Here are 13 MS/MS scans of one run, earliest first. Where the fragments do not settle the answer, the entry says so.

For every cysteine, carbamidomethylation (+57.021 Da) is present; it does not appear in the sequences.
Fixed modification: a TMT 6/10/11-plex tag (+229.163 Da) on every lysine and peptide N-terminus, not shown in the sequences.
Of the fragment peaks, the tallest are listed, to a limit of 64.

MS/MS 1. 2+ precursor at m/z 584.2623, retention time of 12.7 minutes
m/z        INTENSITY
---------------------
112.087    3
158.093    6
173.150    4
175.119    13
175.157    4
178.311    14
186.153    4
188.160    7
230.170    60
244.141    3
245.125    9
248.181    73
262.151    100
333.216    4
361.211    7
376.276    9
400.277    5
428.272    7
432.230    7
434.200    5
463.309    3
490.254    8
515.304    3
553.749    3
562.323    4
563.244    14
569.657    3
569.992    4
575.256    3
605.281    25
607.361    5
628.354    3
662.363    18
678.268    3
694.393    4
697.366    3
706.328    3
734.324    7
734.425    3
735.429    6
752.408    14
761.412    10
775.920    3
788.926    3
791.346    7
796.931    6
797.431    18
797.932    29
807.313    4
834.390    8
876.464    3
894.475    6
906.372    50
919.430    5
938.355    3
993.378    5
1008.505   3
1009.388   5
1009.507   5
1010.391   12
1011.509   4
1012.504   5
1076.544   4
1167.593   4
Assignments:
| m/z | ion |
|---|---|
| 175.119 | y1 +R |
| 262.151 | y2 +S |
| 434.200 | y4 +GD |
| 563.244 | y5 +E |
| 678.268 | y6 +D |
| 807.313 | y7 +E |
| 361.211 | b1 +M |
| 490.254 | b2 +E |
| 605.281 | b3 +D |
| 734.324 | b4 +E |
| 791.346 | b5 +G |
| 906.372 | b6 +D |
| 158.093 | y1-NH3 |
| 244.141 | y2-H2O |
| 245.125 | y2-NH3 |
| 333.216 | a1 |
| 706.328 | a4 |
| 575.256 | parent-H2O++ |
| 112.087 | R-NH3 immonium |
| 230.170 | intact tag |
First choice: MEDEGDSR (0.99)
Mass error: +2.0 ppm
Backbone bonds with an ion: 7 of 7
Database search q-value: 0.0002
Observed mass: 1166.510 Da
Stretches of unproven order: none

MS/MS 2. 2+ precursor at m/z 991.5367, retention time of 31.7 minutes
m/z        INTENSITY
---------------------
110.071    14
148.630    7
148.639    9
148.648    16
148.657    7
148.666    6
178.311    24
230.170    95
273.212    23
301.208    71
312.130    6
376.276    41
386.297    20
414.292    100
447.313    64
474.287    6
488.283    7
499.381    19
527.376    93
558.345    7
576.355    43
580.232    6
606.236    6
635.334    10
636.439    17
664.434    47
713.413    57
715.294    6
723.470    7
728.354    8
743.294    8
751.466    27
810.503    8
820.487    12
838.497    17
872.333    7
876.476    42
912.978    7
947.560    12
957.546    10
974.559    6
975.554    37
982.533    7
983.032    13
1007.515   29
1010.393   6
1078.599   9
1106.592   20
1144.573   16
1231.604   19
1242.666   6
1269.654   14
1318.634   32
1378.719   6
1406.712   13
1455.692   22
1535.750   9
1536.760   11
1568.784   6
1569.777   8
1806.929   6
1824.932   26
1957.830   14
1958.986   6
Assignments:
| m/z | ion |
|---|---|
| 376.276 | y1 +K |
| 447.313 | y2 +A |
| 576.355 | y3 +E |
| 713.413 | y4 +H |
| 876.476 | y5 +Y |
| 1007.515 | y6 +M |
| 1144.573 | y7 +H |
| 1231.604 | y8 +S |
| 1318.634 | y9 +S |
| 1455.692 | y10 +H |
| 728.354 | y10++ |
| 1568.784 | y11 +L |
| 301.208 | b1 +A |
| 414.292 | b2 +L |
| 527.376 | b3 +L |
| 664.434 | b4 +H |
| 751.466 | b5 +S |
| 838.497 | b6 +S |
| 975.554 | b7 +H |
| 488.283 | b7++ |
| 1106.592 | b8 +M |
| 1269.654 | b9 +Y |
| 635.334 | b9++ |
| 1406.712 | b10 +H |
| 1535.750 | b11 +E |
| 558.345 | y3-H2O |
| 820.487 | b6-H2O |
| 957.546 | b7-H2O |
| 273.212 | a1 |
| 386.297 | a2 |
| 499.381 | a3 |
| 636.439 | a4 |
| 723.470 | a5 |
| 810.503 | a6 |
| 947.560 | a7 |
| 1078.599 | a8 |
| 1378.719 | a10 |
| 982.533 | parent-H2O++ |
| 983.032 | parent-NH3++ |
| 312.130 | int(HSS) |
| 110.071 | H immonium |
| 230.170 | intact tag |
| 1536.760 | b11 iso1 |
| 1569.777 | y11 iso1 |
First choice: ALLHSSHMYHEAK (0.99)
Mass error: -1.1 ppm
Backbone bonds with an ion: 12 of 12
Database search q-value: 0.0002
Observed mass: 1981.059 Da
Stretches of unproven order: none

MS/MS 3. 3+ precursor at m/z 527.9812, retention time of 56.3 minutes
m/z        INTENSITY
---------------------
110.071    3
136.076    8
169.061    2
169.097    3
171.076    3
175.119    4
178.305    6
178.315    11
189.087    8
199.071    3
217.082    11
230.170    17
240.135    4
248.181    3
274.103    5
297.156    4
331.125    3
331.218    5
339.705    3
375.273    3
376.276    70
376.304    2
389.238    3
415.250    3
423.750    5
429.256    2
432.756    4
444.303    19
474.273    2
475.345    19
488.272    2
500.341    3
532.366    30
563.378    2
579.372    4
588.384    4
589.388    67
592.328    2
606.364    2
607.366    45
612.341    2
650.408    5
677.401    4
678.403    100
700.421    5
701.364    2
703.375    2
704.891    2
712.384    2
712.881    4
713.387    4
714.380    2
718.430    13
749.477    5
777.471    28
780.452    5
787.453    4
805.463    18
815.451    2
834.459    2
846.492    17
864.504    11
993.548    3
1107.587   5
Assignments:
| m/z | ion |
|---|---|
| 376.276 | y1 +K |
| 475.345 | y2 +V |
| 532.366 | y3 +G |
| 589.388 | y4 +G |
| 718.430 | y5 +E |
| 805.463 | y6 +S |
| 331.218 | b1 +T |
| 444.303 | b2 +I |
| 607.366 | b3 +Y |
| 678.403 | b4 +A |
| 777.471 | b5 +V |
| 864.504 | b6 +S |
| 993.548 | b7 +E |
| 1107.587 | b9 +GG |
| 700.421 | y5-H2O |
| 787.453 | y6-H2O |
| 846.492 | b6-H2O |
| 579.372 | a3 |
| 650.408 | a4 |
| 749.477 | a5 |
| 189.087 | int(SE-CO) |
| 199.071 | int(SE-H2O) |
| 217.082 | int(SE) |
| 274.103 | int(SEG) |
| 331.125 | int(SEGG) |
| 136.076 | Y immonium |
| 230.170 | intact tag |
First choice: TIYAVSEGGVK (0.99)
Mass error: +2.4 ppm
Backbone bonds with an ion: 10 of 10
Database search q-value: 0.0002
Observed mass: 1580.922 Da
Stretches of unproven order: none

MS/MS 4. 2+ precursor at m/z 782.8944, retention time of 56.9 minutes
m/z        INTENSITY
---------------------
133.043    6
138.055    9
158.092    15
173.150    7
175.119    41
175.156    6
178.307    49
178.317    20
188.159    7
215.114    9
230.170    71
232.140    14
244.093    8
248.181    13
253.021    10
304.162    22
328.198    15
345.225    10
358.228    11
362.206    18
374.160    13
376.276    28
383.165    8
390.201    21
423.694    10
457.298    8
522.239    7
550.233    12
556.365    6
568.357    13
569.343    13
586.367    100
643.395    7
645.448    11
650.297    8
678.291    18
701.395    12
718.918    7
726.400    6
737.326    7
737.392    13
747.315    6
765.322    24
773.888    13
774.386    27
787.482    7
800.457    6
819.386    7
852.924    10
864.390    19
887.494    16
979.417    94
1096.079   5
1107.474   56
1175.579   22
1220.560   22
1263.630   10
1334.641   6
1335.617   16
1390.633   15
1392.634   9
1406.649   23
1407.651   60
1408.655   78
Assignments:
| m/z | ion |
|---|---|
| 175.119 | y1 +R |
| 232.140 | y2 +G |
| 345.225 | y3 +L |
| 586.367 | y5 +QI |
| 701.395 | y6 +D |
| 800.457 | y7 +V |
| 887.494 | y8 +S |
| 1175.579 | y10 +CQ |
| 390.201 | b1 +C |
| 550.233 | b2 +C |
| 678.291 | b3 +Q |
| 765.322 | b4 +S |
| 864.390 | b5 +V |
| 979.417 | b6 +D |
| 1107.474 | b7 +Q |
| 1220.560 | b8 +I |
| 158.092 | y1-NH3 |
| 215.114 | y2-NH3 |
| 328.198 | y3-NH3 |
| 569.343 | y5-NH3 |
| 747.315 | b4-H2O |
| 362.206 | a1 |
| 522.239 | a2 |
| 650.297 | a3 |
| 737.326 | a4 |
| 773.888 | parent-H2O++ |
| 774.386 | parent-NH3++ |
| 244.093 | int(DQ) |
| 133.043 | C(cam) immonium |
| 230.170 | intact tag |
First choice: CCQSVDQILGR (0.99)
Mass error: +2.7 ppm
Backbone bonds with an ion: 10 of 10
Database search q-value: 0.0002
Observed mass: 1563.774 Da
Stretches of unproven order: none

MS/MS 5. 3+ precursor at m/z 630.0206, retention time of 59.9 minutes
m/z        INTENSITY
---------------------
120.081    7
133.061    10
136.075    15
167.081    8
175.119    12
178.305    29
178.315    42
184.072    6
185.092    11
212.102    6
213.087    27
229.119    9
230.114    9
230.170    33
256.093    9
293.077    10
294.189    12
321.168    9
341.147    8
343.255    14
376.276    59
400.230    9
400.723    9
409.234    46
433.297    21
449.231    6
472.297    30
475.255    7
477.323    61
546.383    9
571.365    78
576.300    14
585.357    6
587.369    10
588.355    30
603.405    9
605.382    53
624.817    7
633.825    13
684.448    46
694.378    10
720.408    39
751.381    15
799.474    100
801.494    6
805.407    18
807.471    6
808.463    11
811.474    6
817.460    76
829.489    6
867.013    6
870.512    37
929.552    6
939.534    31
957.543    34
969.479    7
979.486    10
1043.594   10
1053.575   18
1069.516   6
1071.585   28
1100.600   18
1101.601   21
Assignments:
| m/z | ion |
|---|---|
| 376.276 | y1 +K |
| 477.323 | y2 +T |
| 605.382 | y3 +Q |
| 720.408 | y4 +D |
| 817.460 | y5 +P |
| 409.234 | y5++ |
| 343.255 | b1 +I |
| 472.297 | b2 +E |
| 571.365 | b3 +V |
| 684.448 | b4 +I |
| 799.474 | b5 +D |
| 870.512 | b6 +A |
| 957.543 | b7 +S |
| 1071.585 | b8 +N |
| 587.369 | y3-H2O |
| 588.355 | y3-NH3 |
| 294.189 | y3-H2O++ |
| 400.230 | y5-H2O++ |
| 400.723 | y5-NH3++ |
| 939.534 | b7-H2O |
| 1053.575 | b8-H2O |
| 929.552 | a7 |
| 1043.594 | a8 |
| 185.092 | int(PD-CO) |
| 212.102 | int(NP) |
| 213.087 | int(PD) |
| 229.119 | int(EV) |
| 230.114 | int(QT) |
| 341.147 | int(PDQ) |
| 230.170 | intact tag |
First choice: IEVIDASNPDQTK (0.99)
Mass error: +2.4 ppm
Backbone bonds with an ion: 12 of 12
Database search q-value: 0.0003
Observed mass: 1887.040 Da
Stretches of unproven order: none

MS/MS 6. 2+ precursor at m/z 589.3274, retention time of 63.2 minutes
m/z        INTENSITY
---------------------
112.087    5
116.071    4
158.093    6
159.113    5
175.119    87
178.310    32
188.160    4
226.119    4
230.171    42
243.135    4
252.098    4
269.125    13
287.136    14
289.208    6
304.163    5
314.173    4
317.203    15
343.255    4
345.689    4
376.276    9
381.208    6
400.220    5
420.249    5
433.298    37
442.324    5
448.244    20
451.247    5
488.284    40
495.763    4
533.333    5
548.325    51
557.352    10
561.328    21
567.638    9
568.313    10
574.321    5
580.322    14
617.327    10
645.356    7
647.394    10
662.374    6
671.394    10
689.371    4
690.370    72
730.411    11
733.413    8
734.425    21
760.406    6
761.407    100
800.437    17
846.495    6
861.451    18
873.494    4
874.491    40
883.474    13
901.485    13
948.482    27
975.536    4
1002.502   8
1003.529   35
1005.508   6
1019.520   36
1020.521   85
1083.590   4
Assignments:
| m/z | ion |
|---|---|
| 175.119 | y1 +R |
| 304.163 | y2 +E |
| 488.284 | y4 +AI |
| 617.327 | y5 +E |
| 730.411 | y6 +L |
| 861.451 | y7 +M |
| 317.203 | b1 +S |
| 448.244 | b2 +M |
| 561.328 | b3 +L |
| 690.370 | b4 +E |
| 761.407 | b5 +A |
| 874.491 | b6 +I |
| 1003.529 | b7 +E |
| 158.093 | y1-NH3 |
| 287.136 | y2-NH3 |
| 400.220 | y3-NH3 |
| 289.208 | a1 |
| 420.249 | a2 |
| 533.333 | a3 |
| 662.374 | a4 |
| 733.413 | a5 |
| 846.495 | a6 |
| 975.536 | a7 |
| 580.322 | parent-H2O++ |
| 243.135 | int(LE) |
| 314.173 | int(LEA) |
| 112.087 | R-NH3 immonium |
| 230.171 | intact tag |
First choice: SMLEAIER (0.99)
Mass error: +2.3 ppm
Backbone bonds with an ion: 7 of 7
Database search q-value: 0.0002
Observed mass: 1176.640 Da
Stretches of unproven order: none

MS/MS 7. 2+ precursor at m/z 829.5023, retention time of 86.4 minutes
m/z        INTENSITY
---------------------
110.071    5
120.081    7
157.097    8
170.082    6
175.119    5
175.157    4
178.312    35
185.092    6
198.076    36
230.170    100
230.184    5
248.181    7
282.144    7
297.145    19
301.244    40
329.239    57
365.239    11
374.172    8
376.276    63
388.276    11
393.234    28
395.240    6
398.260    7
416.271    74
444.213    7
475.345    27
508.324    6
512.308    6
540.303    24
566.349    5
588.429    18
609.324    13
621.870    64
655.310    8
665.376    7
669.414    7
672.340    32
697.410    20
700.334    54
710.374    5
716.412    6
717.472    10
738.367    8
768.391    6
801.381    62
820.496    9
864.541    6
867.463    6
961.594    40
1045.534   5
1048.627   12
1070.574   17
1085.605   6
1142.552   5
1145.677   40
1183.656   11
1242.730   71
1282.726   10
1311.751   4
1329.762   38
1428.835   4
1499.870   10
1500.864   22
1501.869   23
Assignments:
| m/z | ion |
|---|---|
| 376.276 | y1 +K |
| 475.345 | y2 +V |
| 588.429 | y3 +I |
| 717.472 | y4 +E |
| 864.541 | y5 +F |
| 961.594 | y6 +P |
| 1048.627 | y7 +S |
| 1145.677 | y8 +P |
| 1242.730 | y9 +P |
| 621.870 | y9++ |
| 1329.762 | y10 +S |
| 329.239 | b1 +V |
| 416.271 | b2 +S |
| 697.410 | b5 +PPS |
| 1070.574 | b8 +PFE |
| 1183.656 | b9 +I |
| 1282.726 | b10 +V |
| 1311.751 | y10-H2O |
| 398.260 | b2-H2O |
| 301.244 | a1 |
| 388.276 | a2 |
| 669.414 | a5 |
| 820.496 | parent-H2O++ |
| 157.097 | int(SP-CO) |
| 185.092 | int(SP) |
| 282.144 | int(SPP) |
| 374.172 | int(PFE) |
| 655.310 | int(PPSPFE) |
| 120.081 | F immonium |
| 230.170 | intact tag |
First choice: VSPPSPFEIVK (0.99)
Mass error: +2.7 ppm
Backbone bonds with an ion: 10 of 10
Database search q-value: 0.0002
Observed mass: 1656.990 Da
Stretches of unproven order: none

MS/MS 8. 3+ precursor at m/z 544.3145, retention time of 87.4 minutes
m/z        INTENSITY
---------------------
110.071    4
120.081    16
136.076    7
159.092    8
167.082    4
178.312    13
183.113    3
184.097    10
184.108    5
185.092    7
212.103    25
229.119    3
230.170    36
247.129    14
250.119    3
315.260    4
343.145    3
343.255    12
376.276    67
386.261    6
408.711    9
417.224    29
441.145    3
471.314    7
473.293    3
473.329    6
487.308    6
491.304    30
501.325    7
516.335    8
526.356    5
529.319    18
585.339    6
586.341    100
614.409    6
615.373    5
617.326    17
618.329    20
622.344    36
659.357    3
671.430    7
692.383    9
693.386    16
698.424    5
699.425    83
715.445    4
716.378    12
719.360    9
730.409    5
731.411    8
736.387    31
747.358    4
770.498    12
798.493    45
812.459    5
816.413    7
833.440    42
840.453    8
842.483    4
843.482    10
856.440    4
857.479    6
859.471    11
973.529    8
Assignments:
| m/z | ion |
|---|---|
| 376.276 | y1 +K |
| 491.304 | y2 +D |
| 622.344 | y3 +M |
| 736.387 | y4 +N |
| 833.440 | y5 +P |
| 417.224 | y5++ |
| 343.255 | b1 +L |
| 471.314 | b2 +Q |
| 586.341 | b3 +D |
| 699.425 | b4 +L |
| 798.493 | b5 +V |
| 473.293 | y2-H2O |
| 719.360 | y4-NH3 |
| 816.413 | y5-NH3 |
| 408.711 | y5-NH3++ |
| 315.260 | a1 |
| 671.430 | a4 |
| 770.498 | a5 |
| 184.108 | int(PN-CO) |
| 212.103 | int(PN) |
| 229.119 | int(DL) |
| 343.145 | int(PNM) |
| 230.170 | intact tag |
First choice: LQDLVPNMDK (0.99)
Mass error: +3.1 ppm
Backbone bonds with an ion: 9 of 9
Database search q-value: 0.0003
Observed mass: 1629.922 Da
Stretches of unproven order: none

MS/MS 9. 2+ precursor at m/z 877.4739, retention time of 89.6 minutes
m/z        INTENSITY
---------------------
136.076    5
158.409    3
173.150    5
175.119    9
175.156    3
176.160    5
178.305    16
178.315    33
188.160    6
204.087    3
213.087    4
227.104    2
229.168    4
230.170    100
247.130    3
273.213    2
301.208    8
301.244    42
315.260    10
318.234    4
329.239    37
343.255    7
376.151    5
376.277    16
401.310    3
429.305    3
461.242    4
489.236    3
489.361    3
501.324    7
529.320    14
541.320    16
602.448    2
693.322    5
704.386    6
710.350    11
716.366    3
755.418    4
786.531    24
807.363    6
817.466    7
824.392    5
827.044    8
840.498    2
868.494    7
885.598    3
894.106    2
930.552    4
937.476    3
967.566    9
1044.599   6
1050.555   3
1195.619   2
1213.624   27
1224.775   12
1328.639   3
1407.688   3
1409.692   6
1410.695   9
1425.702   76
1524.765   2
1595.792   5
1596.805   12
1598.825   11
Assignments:
| m/z | ion |
|---|---|
| 175.119 | y1 +R |
| 710.350 | y6 |
| 824.392 | y7 +N |
| 937.476 | y8 +L |
| 1050.555 | y9 +L |
| 1213.624 | y10 +Y |
| 1328.639 | y11 +D |
| 1425.702 | y12 +P |
| 329.239 | b1 +V |
| 541.320 | b3 +PD |
| 704.386 | b4 +Y |
| 817.466 | b5 +L |
| 930.552 | b6 +L |
| 1044.599 | b7 +N |
| 693.322 | y6-NH3 |
| 807.363 | y7-NH3 |
| 1195.619 | y10-H2O |
| 1407.688 | y12-H2O |
| 301.244 | a1 |
| 213.087 | int(PD) |
| 376.151 | int(PDY) |
| 489.236 | int(PDYL) |
| 716.366 | int(PDYLLN) |
| 136.076 | Y immonium |
| 230.170 | intact tag |
First choice: VPDYLLNPSSYTR (0.99)
Mass error: +4.7 ppm
Backbone bonds with an ion: 8 of 12
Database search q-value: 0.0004
From protein: Uncharacterized protein At5g13310 (T31B5_130, Q9LYU5)
Observed mass: 1752.933 Da
Stretches of unproven order: P8-T12

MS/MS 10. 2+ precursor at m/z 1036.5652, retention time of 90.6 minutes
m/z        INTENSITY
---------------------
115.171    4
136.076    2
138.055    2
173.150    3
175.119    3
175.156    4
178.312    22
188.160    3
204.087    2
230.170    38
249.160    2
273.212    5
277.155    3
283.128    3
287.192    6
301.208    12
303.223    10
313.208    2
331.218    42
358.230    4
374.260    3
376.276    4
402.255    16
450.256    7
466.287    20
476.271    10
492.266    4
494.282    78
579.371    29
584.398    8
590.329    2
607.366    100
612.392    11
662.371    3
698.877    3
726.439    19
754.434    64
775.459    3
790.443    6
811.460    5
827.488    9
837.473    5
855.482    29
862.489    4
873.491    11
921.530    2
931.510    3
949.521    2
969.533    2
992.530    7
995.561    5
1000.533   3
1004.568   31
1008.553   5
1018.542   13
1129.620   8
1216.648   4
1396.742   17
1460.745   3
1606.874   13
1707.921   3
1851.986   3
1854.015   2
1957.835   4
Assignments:
| m/z | ion |
|---|---|
| 175.119 | y1 +R |
| 590.329 | y6 |
| 790.443 | y8 +SL |
| 1129.620 | y11 +PLE |
| 1216.648 | y12 +S |
| 1460.745 | y14 +PM(+15.99) |
| 301.208 | b1 +A |
| 402.255 | b2 +T |
| 612.392 | b4 +PL |
| 1396.742 | y14-CH4SO |
| 1606.874 | y16-CH4SO |
| 1707.921 | y17-CH4SO |
| 273.212 | a1 |
| 374.260 | a2 |
| 584.398 | a4 |
| 1004.568 | parent-CH4SO++ |
| 230.170 | intact tag |
First choice: ATPLPM(+15.99)SPLESLASSAVR (0.90)
Mass error: -1.3 ppm
Backbone bonds with an ion: 8 of 17
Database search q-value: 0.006
From protein: Pyruvate kinase (MAH20.13, Q9FNN1)
Observed mass: 2071.116 Da
Stretches of unproven order: P3-L4, P5-M6, P8-E10, S11-L12, A13-V17

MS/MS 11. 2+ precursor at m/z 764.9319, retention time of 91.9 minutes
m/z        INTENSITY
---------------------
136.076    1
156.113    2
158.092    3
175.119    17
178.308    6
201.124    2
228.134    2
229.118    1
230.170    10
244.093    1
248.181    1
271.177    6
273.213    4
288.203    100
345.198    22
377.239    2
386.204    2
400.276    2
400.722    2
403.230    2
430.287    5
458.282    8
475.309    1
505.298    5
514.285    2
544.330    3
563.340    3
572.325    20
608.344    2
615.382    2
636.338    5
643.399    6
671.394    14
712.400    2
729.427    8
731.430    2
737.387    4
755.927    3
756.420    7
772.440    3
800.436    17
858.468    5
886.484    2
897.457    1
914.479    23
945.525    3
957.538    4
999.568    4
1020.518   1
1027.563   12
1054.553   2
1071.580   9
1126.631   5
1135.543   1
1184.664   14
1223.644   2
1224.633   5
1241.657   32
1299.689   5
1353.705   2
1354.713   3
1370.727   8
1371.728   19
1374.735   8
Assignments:
| m/z | ion |
|---|---|
| 175.119 | y1 +R |
| 288.203 | y2 +L |
| 403.230 | y3 +D |
| 615.382 | y5 +LV |
| 729.427 | y6 +N |
| 858.468 | y7 +E |
| 957.538 | y8 +V |
| 1071.580 | y9 +N |
| 1184.664 | y10 +I |
| 345.198 | b1 +D |
| 458.282 | b2 +I |
| 572.325 | b3 +N |
| 671.394 | b4 +V |
| 800.436 | b5 +E |
| 914.479 | b6 +N |
| 1027.563 | b7 +L |
| 1126.631 | b8 +V |
| 1241.657 | b9 +D |
| 158.092 | y1-NH3 |
| 271.177 | y2-NH3 |
| 386.204 | y3-NH3 |
| 712.400 | y6-NH3 |
| 1054.553 | y9-NH3 |
| 897.457 | b6-NH3 |
| 1223.644 | b9-H2O |
| 1224.633 | b9-NH3 |
| 430.287 | a2 |
| 544.330 | a3 |
| 643.399 | a4 |
| 772.440 | a5 |
| 886.484 | a6 |
| 999.568 | a7 |
| 755.927 | parent-H2O++ |
| 756.420 | parent-NH3++ |
| 201.124 | int(VE-CO) |
| 228.134 | int(IN) |
| 229.118 | int(VE) |
| 244.093 | int(EN) |
| 230.170 | intact tag |
First choice: DINVENLVDLR (0.99)
Mass error: +2.1 ppm
Backbone bonds with an ion: 10 of 10
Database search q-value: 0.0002
Observed mass: 1527.849 Da
Stretches of unproven order: none
Likely co-fragmented peptide: GIYPAVDPLDSTSTMLQPR, charge 3, m/z 764.07; its peaks: b2 400.276, b3 563.340, b5 731.430, b7 945.525, y9 1020.518, y10 1135.543

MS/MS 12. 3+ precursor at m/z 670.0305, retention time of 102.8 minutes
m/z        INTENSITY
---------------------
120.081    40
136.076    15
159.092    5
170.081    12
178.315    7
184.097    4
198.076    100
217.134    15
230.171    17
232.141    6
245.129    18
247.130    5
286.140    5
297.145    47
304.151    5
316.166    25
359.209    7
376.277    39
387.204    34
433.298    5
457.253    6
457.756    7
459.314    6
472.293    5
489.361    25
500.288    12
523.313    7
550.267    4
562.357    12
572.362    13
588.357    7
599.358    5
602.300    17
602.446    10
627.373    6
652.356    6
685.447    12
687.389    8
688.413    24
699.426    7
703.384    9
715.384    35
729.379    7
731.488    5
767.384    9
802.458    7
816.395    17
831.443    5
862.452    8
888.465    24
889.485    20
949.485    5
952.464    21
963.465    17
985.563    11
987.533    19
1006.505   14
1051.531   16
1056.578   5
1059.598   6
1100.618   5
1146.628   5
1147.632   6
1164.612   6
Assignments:
| m/z | ion |
|---|---|
| 232.141 | y2 +GR |
| 688.413 | y6 |
| 802.458 | y7 +N |
| 889.485 | y8 +S |
| 1059.598 | y10 +GL |
| 1146.628 | y11 +S |
| 602.300 | b4 |
| 715.384 | b5 +L |
| 862.452 | b6 +F |
| 949.485 | b7 +S |
| 1006.505 | b8 +G |
| 687.389 | a5 |
| 120.081 | F immonium |
| 230.171 | intact tag |
| 1147.632 | y11 iso1 |
First choice: GEEGLFSGLSNPFIVGR (0.50) or GEEGLFSGLSNPFLVGR (0.50)
These differ only by I and L, which have the same mass.
Observed mass: 2007.070 Da

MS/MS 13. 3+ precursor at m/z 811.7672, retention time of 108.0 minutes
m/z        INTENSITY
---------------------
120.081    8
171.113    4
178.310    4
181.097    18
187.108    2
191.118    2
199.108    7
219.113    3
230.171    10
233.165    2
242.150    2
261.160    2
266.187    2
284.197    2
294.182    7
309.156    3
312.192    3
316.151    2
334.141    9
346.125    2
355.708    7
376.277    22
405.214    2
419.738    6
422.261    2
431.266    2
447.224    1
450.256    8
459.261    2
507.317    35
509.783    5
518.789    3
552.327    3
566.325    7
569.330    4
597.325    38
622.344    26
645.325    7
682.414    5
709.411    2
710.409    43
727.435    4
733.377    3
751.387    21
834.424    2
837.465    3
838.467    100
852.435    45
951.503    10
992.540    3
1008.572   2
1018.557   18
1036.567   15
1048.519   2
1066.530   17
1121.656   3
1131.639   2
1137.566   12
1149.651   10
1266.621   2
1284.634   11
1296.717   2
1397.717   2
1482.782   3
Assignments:
| m/z | ion |
|---|---|
| 376.277 | y1 +K |
| 507.317 | y2 +M |
| 622.344 | y3 +D |
| 751.387 | y4 +E |
| 852.435 | y5 +T |
| 951.503 | y6 +V |
| 1066.530 | y7 +D |
| 1137.566 | y8 +A |
| 1284.634 | y9 +F |
| 1397.717 | y10 +I |
| 450.256 | b2 +GY |
| 597.325 | b3 +F |
| 710.409 | b4 +I |
| 838.467 | b5 +Q |
| 1036.567 | b7 +PT |
| 1149.651 | b8 +I |
| 1296.717 | b9 +F |
| 1482.782 | b11 +AD |
| 733.377 | y4-H2O |
| 834.424 | y5-H2O |
| 1048.519 | y7-H2O |
| 1266.621 | y9-H2O |
| 1018.557 | b7-H2O |
| 1131.639 | b8-H2O |
| 422.261 | a2 |
| 569.330 | a3 |
| 682.414 | a4 |
| 1008.572 | a7 |
| 1121.656 | a8 |
| 171.113 | int(PT-CO) |
| 181.097 | int(PT-H2O) |
| 191.118 | int(FA-CO) |
| 199.108 | int(PT) |
| 219.113 | int(FA) |
| 233.165 | int(FI-CO) |
| 242.150 | int(IQ) |
| 261.160 | int(FI) |
| 294.182 | int(PTI-H2O) |
| 312.192 | int(PTI) |
| 316.151 | int(DVT) |
| 334.141 | int(FAD) |
| 346.125 | int(TED) |
| 447.224 | int(IFAD) |
| 459.261 | int(PTIF) |
| 645.325 | int(PTIFAD) |
| 120.081 | F immonium |
| 230.171 | intact tag |
First choice: GYFIQPTIFADVTEDMK (0.99)
Mass error: +3.9 ppm
Backbone bonds with an ion: 14 of 16
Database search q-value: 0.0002
From protein: Aldehyde dehydrogenase family 2 member C4 (ALDH2C4, Q56YU0)
Observed mass: 2432.280 Da
Stretches of unproven order: G1-Y2, P6-T7

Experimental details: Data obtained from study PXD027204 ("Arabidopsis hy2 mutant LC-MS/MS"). Taxonomy: Arabidopsis thaliana. Seedlings lysed in urea/SDS buffer, FASP digestion, TMT6 labelling, offline pre-fractionation on Ultimate 3000, nano-LC-MS/MS on Orbitrap Fusion Lumos with EASY-nLC; Proteome Discoverer 2.1 and Scaffold Q+. Recorded for this sample: strain: Col-4; material: seedlings; genotype: wild type; medium: half-strength Murashige and Skoog, 1% sucrose, agar; fraction: 5. Cleaved with trypsin. Mass spectrometer: Orbitrap Fusion Lumos. Fragmentation method: HCD.